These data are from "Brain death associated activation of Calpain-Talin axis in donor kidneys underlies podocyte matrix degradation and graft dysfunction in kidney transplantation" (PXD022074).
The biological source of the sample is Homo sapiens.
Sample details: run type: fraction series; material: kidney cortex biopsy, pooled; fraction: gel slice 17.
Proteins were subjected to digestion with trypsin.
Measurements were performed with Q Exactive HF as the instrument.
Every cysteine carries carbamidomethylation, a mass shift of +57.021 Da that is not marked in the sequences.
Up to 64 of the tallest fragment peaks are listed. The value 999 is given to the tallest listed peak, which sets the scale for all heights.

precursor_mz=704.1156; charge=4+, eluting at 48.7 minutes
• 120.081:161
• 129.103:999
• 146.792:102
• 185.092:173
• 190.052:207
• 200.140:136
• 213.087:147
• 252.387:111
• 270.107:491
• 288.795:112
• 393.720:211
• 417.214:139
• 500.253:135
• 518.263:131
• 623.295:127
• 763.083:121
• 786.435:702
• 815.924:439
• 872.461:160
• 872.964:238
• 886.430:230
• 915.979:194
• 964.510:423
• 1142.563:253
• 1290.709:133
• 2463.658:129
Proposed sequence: (ac)-M(ox)KVTVGPDPSLVYRPDVDPEVAKDK [90%]
Theoretical neutral mass: 2812.4317 Da
Explained intensity: 81%
Bond coverage: 8 of 24
Order not shown by the fragments: K2-V3, V5-D8, V12-D18, P19-K25
Matched peaks: 129.103 [y(1)-H2O] | 786.435 [y(7)] | 270.107 [internal GPD] | 815.924 [y(14)++] | 964.510 [y(17)++] | 872.964 [y(15)++ isotope] | 886.430 [b(8)] | 393.720 [y(7)++] | 190.052 [b(1)] | 915.979 [y(16)++] | 185.092 [internal PS] | 872.461 [y(15)++] | 213.087 [internal PD] | 417.214 [b(3)] | 200.140 [internal AK] | 500.253 [b(4)-H2O] | 518.263 [b(4)]